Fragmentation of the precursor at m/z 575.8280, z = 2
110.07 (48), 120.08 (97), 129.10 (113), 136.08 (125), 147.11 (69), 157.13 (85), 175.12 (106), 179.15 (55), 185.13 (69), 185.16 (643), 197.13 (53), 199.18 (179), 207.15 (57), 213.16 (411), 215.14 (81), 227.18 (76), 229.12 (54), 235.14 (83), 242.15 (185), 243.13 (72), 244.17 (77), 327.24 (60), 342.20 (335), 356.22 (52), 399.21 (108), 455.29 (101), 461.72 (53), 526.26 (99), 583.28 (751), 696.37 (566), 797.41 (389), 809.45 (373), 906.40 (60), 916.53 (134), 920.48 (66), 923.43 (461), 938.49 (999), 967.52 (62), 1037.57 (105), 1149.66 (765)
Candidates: {"LVELLGSTYR": "high, 99%"}
PTMs: none; Formula: C52H87N13O16; Bonds covered: 7 of 9; Neutral mass: 1149.641 Da
Peak identities: 136.08 [immonium Y], 175.12 [y1], 185.16 [a2], 199.18 [int(LL-CO)], 213.16 [b2], 215.14 [int(EL-CO)], 227.18 [int(LL)], 229.12 [int(VE)], 243.13 [int(EL)], 342.20 [b3], 356.22 [int(ELL)], 455.29 [b4], 526.26 [y4], 583.28 [y5], 696.37 [y6], 809.45 [y7], 920.48 [y8-H2O], 938.49 [y8], 1037.57 [y9]

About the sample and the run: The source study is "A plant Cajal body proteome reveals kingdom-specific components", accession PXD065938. The sample material stems from Nicotiana benthamiana. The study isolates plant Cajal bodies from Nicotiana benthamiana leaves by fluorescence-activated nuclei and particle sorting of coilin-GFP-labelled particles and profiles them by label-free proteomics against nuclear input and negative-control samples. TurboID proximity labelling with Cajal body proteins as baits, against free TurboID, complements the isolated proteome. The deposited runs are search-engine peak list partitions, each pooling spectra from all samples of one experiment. Digestion: trypsin. Fragment m/z values are singly charged equivalents where a charge could be assigned, and as recorded otherwise.